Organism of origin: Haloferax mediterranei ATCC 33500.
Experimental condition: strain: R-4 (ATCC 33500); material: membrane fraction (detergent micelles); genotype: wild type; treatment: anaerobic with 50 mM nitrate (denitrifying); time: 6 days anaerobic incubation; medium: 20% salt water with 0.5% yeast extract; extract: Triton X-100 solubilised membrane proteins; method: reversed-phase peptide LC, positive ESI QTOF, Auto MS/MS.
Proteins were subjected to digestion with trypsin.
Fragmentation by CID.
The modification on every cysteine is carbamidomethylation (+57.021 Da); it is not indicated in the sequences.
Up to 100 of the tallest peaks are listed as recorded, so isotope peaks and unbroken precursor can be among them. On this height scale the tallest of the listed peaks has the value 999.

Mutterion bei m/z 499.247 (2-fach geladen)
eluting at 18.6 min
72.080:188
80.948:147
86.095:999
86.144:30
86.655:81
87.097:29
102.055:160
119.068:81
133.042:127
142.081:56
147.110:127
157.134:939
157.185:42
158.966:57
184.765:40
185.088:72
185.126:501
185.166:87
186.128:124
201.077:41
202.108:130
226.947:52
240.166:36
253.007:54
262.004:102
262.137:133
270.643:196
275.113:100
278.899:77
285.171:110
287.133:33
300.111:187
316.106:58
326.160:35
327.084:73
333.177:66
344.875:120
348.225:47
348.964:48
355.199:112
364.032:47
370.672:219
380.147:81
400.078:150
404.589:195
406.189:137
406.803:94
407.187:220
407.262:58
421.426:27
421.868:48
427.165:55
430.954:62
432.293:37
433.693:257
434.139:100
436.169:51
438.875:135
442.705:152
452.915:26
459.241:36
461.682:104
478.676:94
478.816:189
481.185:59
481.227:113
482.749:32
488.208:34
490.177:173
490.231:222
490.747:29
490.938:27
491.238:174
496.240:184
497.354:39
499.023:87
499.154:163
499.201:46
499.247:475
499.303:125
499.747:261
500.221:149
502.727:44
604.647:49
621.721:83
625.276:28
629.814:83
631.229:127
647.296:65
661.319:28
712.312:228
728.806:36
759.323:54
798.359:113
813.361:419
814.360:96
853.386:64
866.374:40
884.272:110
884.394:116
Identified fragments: 147.110 y1 +K, 262.137 y2 +D, 333.177 y3 +A, 496.240 y4 +Y, 625.276 y5 +E, 712.312 y6 +S, 813.361 y7 +T, 407.187 y7^2, 884.394 y8 +A, 442.705 y8^2, 185.126 b2 +LA, 866.374 y8-H2O, 433.693 y8-H2O^2, 355.199 b4-H2O, 647.296 b6-H2O, 157.134 a2, 490.231 prec-H2O^2, 499.247 prec^2, 86.095 Imm-L/I, 102.055 Imm-E, 87.097 Imm-L/I iso1, 186.128 b2 iso1, 499.747 prec^2 iso1, 814.360 y7 iso1
Match: LATSEYADK [99%]
Modifications: none | Calculated mass: 996.4764 Da | Bond coverage: 8 of 8 | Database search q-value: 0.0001 | Precursor neutral mass: 996.479 Da